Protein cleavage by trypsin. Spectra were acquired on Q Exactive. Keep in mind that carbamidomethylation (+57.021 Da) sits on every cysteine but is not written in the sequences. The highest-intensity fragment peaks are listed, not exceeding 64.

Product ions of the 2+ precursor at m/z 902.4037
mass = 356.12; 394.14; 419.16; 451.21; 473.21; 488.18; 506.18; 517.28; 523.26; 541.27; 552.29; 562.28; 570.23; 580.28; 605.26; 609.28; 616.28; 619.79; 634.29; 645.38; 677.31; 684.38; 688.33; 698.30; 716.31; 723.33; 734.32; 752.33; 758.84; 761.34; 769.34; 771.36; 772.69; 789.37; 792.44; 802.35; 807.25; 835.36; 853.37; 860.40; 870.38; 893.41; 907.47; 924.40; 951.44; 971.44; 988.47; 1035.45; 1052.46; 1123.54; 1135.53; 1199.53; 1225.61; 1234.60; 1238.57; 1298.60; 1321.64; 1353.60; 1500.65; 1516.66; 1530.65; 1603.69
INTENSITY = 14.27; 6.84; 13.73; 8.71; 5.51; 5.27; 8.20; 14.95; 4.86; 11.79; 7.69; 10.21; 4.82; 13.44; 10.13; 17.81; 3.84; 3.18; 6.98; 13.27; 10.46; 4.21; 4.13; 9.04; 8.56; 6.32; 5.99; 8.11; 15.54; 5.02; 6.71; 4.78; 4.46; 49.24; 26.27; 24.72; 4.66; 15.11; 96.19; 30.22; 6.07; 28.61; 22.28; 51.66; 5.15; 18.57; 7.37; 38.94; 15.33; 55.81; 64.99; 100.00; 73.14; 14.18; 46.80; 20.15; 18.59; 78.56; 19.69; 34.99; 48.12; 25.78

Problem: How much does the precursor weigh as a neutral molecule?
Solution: 1802.793 Da, where the mass equals 2 times (m/z − 1.00728).

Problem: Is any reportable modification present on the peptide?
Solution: No, none to report.

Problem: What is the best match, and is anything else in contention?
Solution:
#1 LSSYDDSEDFKQDVR	fairly confident

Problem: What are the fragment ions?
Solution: y4 517.28, y9++ 562.28, y10++ 619.79, y5 645.38, y11++ 677.31, y12++ 758.84, y6 792.44, y13++ 802.35, parent-H2O++ 893.41, y7 907.47, y9 1123.54, y10 1238.57, y11 1353.60, y12 1516.66, b13 1530.65, y13 1603.69

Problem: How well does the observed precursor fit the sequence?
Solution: Against the calculated m/z of 902.4052, the error is -1.7 ppm.

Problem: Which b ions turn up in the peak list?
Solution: b13.

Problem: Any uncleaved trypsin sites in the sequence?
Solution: 1, after K11.

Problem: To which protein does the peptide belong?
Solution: (thale cress) hypothetical protein (AT9943_LOCUS14067, A0A7G2ESL0), residues 559 to 573 (other genes whose proteins hold it: 4).